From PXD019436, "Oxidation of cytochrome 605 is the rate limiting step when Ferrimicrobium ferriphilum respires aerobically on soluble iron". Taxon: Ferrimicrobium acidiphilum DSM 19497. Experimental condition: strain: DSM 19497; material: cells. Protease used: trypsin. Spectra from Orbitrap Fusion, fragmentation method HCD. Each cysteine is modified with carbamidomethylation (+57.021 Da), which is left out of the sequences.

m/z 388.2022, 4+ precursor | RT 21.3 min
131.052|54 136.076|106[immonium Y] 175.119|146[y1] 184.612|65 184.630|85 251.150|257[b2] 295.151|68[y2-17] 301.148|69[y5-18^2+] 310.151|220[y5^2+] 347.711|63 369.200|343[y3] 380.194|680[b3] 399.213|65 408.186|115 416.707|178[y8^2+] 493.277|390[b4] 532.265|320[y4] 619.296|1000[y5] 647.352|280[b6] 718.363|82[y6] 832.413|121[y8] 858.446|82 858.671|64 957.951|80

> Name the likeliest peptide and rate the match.
IHELPGAGGVSYGHR 0.99

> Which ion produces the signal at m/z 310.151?
Identity of m/z 310.151: y5^2+ - the last 5 residues (SYGHR), charge 2+.

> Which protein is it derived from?
Alanine racemase (alr, A0A0D8FXR7), residues 262 to 276.

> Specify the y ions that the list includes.
y1, y3, y4, y5, y6 and y8.

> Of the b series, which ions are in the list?
b2, b3, b4 and b6.